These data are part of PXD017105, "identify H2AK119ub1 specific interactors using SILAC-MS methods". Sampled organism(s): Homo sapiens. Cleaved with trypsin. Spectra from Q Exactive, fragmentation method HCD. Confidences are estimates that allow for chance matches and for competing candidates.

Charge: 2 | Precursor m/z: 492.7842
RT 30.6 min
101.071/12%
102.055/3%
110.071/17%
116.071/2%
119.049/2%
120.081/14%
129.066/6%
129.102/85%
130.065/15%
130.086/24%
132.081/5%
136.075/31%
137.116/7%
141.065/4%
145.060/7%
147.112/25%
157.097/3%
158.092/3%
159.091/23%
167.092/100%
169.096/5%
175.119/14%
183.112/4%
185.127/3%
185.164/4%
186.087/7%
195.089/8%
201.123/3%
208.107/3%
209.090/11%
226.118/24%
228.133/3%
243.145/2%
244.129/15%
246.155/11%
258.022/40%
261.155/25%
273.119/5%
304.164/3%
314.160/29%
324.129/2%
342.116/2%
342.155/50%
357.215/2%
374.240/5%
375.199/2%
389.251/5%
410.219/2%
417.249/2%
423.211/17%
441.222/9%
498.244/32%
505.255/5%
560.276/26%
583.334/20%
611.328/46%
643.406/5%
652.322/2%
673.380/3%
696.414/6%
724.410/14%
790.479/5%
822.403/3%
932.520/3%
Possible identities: {"[Carbamidomethyl]-HFVGILNK": "weak", "H[Carbamidomethyl]FVGILNK": "weak"}
Protein match: DNA-directed RNA polymerase I subunit RPA49 (POLR1E, Q9GZS1) | Location: 87-94 | Neutral mass: 983.554 Da
Ions assigned for the leading candidate:
imm(H)	110.071
imm(F)	120.081
y1-H2O+	129.102
y1-NH3+	130.086
y1+	147.112
internal VG	157.097
a1+	167.092
b1+	195.089
internal LN	228.133
y2-H2O+	243.145
y2-NH3+	244.129
y2+	261.155
internal FVG	304.164
a2+	314.160
b2+	342.155
y3-NH3+	357.215
y3+	374.240
internal FVGI	417.249
b3-H2O+	423.211
b3+	441.222
b4+	498.244
a5+	583.334
b5+	611.328
y6+	643.406
a6+	696.414
b6+	724.410
y7+	790.479